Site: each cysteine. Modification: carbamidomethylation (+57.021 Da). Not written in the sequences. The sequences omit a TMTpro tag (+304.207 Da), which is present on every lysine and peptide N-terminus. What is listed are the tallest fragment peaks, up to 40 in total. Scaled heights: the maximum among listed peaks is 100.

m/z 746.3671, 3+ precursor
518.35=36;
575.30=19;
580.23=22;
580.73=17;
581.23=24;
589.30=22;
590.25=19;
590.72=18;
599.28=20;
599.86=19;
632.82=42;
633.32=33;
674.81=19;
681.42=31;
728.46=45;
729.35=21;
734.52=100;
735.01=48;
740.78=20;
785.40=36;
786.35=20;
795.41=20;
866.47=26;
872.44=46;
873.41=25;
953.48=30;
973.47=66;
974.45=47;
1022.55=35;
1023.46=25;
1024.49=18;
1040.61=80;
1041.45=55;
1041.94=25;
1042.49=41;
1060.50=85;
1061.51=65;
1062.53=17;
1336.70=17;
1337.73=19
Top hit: NVYNASSHSTSGFASTFR (prob. 0.99)
Elemental formula: C91[13C]7H146N26[15N]2O32; Calculated monoisotopic mass: 2236.0833 Da; Explained intensity: 67%; Cleavages seen: 12 of 17; Protein: Transcription regulator protein BACH2 (BACH2, Q9BYV9); Position in protein: 241-258; Order not shown by the fragments: N1-V2, A14-R18
Ion assignments:
b2 518.35
y5 581.23
b8++ 589.30
y11++ 599.28
b9++ 632.82
b10-NH3++ or b10-H2O++ 674.81
b3 681.42
y6 728.46
y6 isotope 729.35
y7 785.40
y7 isotope 786.35
b4 795.41
b5 866.47
y8 872.44
y8 isotope 873.41
b6 953.48
y9 973.47
y9 isotope 974.45
b7-H2O 1022.55
b7-H2O isotope 1023.46
b7 1040.61
b7 isotope 1041.45
y10 1060.50
y10 isotope 1061.51

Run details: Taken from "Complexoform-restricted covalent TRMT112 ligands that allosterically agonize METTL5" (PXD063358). Material from Homo sapiens was analysed. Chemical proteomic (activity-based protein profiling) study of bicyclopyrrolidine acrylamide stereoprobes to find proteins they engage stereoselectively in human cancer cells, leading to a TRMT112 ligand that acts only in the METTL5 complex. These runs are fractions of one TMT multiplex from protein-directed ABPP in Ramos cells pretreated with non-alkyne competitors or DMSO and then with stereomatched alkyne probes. Sample details: strain: Ramos; material: cells; extract: streptavidin enrichment of probe-labelled proteins (protein-directed ABPP); method: TMT multiplex, MS3, Orbitrap; multiplexed conditions: DMSO or competitors FWG-1A, FWG-1B, FWG-2A, FWG-2B (50 µM, 3 h) followed by alkyne probes FWG-3A, FWG-3B, FWG-4A, FWG-4B (10 µM, 1 h); fraction: 09. Protease for the digest: trypsin. Fragmented by CID. The fragment scans are low resolution (about ±0.5 m/z).